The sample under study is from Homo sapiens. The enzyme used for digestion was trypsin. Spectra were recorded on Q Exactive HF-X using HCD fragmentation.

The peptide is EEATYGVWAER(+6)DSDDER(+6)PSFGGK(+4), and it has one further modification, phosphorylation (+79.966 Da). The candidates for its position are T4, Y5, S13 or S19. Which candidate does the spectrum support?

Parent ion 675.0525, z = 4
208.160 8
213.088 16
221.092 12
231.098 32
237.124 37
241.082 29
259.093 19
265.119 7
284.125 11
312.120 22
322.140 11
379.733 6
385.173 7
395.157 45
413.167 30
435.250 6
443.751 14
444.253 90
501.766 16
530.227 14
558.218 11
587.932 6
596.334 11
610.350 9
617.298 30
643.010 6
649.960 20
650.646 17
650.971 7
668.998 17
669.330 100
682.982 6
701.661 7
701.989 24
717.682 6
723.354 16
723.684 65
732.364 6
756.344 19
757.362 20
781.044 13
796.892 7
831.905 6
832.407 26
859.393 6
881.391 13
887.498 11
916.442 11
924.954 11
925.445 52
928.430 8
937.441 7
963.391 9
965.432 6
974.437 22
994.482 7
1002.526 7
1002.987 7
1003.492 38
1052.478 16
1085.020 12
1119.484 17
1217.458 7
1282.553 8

The site is S13: EEATYGVWAER(+6)DS(ph)DDER(+6)PSFGGK(+4). A fit to y8++ at 444.253, y9++ at 501.766 and y6 at 596.334 is obtained with S13 and not with S19. A modification at S13 accounts for y16+++ at 649.960, y18+++ at 701.989 and y16++ at 974.437, whereas one at Y5 does not. Judged by y16+++ at 649.960, y18+++ at 701.989 and y16++ at 974.437, the fit is to S13 and not to T4.

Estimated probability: 99%
Peak assignments:
208.16 y2
221.09 internal YG
231.10 a2
237.12 internal TY-CO
241.08 b2-H2O
259.09 b2
265.12 internal TY
312.12 b3-H2O
322.14 internal TYG
379.73 y7++
413.17 b4-H2O
435.25 y8-H2O++
444.25 y8++
501.77 y9++
587.93 y15+++
596.33 y6
649.96 y16+++
682.98 y17+++
701.99 y18+++
732.36 y13-H3PO4++
756.34 y19+++
796.89 y14-H3PO4++
832.41 y15-H3PO4++
881.39 y15++
887.50 y8
925.45 y16-H3PO4++
965.43 y16-H2O++
974.44 y16++
1002.53 y9
1003.49 y18-H3PO4++
1052.48 y18++
1085.02 y19-H3PO4++